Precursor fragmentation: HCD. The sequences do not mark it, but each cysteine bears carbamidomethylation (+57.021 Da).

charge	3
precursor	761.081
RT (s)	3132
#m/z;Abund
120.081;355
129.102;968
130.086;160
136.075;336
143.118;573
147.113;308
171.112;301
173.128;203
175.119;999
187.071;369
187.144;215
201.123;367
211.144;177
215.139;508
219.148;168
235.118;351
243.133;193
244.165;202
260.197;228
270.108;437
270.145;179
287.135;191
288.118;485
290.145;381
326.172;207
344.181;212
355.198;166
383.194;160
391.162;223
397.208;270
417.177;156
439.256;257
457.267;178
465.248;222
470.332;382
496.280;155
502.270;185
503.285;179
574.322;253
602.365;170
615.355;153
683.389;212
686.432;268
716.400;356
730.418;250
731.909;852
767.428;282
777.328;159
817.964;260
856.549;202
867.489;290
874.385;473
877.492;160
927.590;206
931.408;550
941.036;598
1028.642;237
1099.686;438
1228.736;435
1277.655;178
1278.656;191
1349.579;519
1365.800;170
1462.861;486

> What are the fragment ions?
y1 +K: 147.113
y6: 686.432
y8 +GI: 856.549
y9 +A: 927.590
y13(2+): 683.389
y14(2+) +P: 731.909
y15(2+) +A: 767.428
y16(2+) +T: 817.964
y17(2+) +V: 867.489
y18(2+) +F: 941.036
b2 +GE: 187.071
b3 +T: 288.118
y1-H2O: 129.102
y1-NH3: 130.086
b3-H2O: 270.108
b4-H2O: 383.194
int(TAP): 270.145
int(ETI-H2O): 326.172
int(ETI): 344.181
immonium F: 120.081

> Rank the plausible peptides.
GETIFVTAPHEATAGIIGVNRK, confident, 99%